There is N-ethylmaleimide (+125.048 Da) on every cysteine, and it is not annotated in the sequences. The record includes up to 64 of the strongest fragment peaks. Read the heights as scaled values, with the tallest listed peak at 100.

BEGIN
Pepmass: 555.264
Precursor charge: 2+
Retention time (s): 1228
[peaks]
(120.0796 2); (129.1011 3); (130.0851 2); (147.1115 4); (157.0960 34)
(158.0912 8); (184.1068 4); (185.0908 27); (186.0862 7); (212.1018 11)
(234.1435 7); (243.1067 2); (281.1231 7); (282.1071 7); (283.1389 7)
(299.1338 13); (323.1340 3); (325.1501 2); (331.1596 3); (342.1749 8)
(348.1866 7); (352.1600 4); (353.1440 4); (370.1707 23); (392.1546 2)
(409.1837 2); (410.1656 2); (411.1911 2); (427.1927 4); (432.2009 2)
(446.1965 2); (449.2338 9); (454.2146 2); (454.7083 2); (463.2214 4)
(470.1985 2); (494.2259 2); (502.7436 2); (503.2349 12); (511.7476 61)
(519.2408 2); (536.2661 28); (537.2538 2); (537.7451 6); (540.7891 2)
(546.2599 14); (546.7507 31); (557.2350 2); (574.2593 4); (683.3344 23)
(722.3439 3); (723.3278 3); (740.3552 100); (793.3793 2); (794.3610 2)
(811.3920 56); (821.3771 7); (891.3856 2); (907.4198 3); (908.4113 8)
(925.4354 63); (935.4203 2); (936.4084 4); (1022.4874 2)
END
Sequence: SPNAGFSTNSK (prob. 99%)
Calculated monoisotopic mass: 1108.5149 Da
Backbone bonds with an ion: 10 of 10
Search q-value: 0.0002
Order not fixed by the main ion series: none
Peak assignments: imm(F) at 120.0796, y1-H2O at 129.1011, y1-NH3 at 130.0851, y1 at 147.1115, a2 at 157.0960, int. NA-CO at 158.0912, int. PN-CO at 184.1068, b2 at 185.0908, int. NA at 186.0862, int. PN at 212.1018, y2 at 234.1435, int. NAG at 243.1067, b3-H2O at 281.1231, b3-NH3 at 282.1071, int. PNA at 283.1389, b3 at 299.1338, y3-NH3 at 331.1596, a4 at 342.1749, y3 at 348.1866, b4-H2O at 352.1600, b4-NH3 at 353.1440, b4 at 370.1707, b5-H2O at 409.1837, b5-NH3 at 410.1656, b5 at 427.1927, y4 at 449.2338, y9-H2O++ at 454.2146, y9-NH3++ at 454.7083, y9++ at 463.2214, y10-H2O++ at 502.7436, y10-NH3++ at 503.2349, y10++ at 511.7476, y5-NH3 at 519.2408, y5 at 536.2661, p-H2O++ at 546.2599, p-NH3++ at 546.7507, b6-NH3 at 557.2350, b6 at 574.2593, y6 at 683.3344, y7-H2O at 722.3439, y7-NH3 at 723.3278, y7 at 740.3552, y8-H2O at 793.3793, y8-NH3 at 794.3610, y8 at 811.3920, y9-H2O at 907.4198, y9-NH3 at 908.4113, y9 at 925.4354, y10 at 1022.4874

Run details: Species listed for the study: Yarrowia lipolytica and Rhodotorula toruloides. Sample conditions: strain: IFO0880; material: cells; method: label-free data-dependent acquisition, Orbitrap Fusion Lumos. The peptides come from proteins digested with trypsin. Fragment ions were generated by HCD.